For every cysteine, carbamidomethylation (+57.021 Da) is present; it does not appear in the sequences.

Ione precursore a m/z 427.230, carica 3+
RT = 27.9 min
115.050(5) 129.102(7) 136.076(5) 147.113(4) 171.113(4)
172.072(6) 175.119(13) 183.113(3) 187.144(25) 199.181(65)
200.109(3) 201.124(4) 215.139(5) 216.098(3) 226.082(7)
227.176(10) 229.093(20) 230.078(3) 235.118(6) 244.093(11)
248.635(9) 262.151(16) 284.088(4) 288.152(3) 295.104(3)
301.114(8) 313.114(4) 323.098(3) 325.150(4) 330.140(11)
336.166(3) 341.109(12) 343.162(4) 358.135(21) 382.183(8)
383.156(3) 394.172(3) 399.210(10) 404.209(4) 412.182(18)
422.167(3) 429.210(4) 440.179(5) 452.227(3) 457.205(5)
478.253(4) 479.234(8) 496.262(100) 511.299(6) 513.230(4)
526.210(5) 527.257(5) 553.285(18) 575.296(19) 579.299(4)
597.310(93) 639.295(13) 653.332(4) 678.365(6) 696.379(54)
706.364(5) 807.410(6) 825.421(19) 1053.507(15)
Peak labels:
- y1, 175.119
- y2, 262.151
- y3, 399.210
- y3^2, 200.109
- y4, 496.262
- y4^2, 248.635
- y5, 597.310
- y6, 696.379
- y7, 825.421
- y10, 1053.507
- y10^2, 527.257
- b2, 227.176
- b11^2, 553.285
- y3-17, 382.183
- y4-18, 478.253
- y4-17, 479.234
- y5-18, 579.299
- y6-18, 678.365
- y7-18, 807.410
- y7-18^2, 404.209
- a2, 199.181
- internal GG, 115.050
- internal IG, 171.113
- internal GN, 172.072
- internal VT-18, 183.113
- internal VT, 201.124
- internal NE-28, 216.098
- internal NE-18, 226.082
- internal GGN, 229.093
- internal PH, 235.118
- internal NE, 244.093
- internal GNE, 301.114
- internal NEV-18, 325.150
- internal TPH, 336.166
- internal NEV, 343.162
- internal GGNE, 358.135
Suggested sequence: IIGGNEVTPHSR
Estimated confidence: 0.99
Next best: n/a
Mods: none | Matched intensity: 75% | Cleavages seen: 8 of 11 | Protein match: Granzyme A (GZMA, P12544)

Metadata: The origin of the sample is Homo sapiens. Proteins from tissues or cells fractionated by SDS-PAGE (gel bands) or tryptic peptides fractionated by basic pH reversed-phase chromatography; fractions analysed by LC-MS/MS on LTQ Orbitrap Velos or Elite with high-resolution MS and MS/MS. Experimental condition: clinical group: histologically normal; time: adult; material: natural killer cells; extract: SDS-PAGE gel protein fractionation; method: gel fractionation, LTQ Orbitrap Elite; fraction: 20. Proteins were proteolysed with trypsin. Acquired with HCD fragmentation.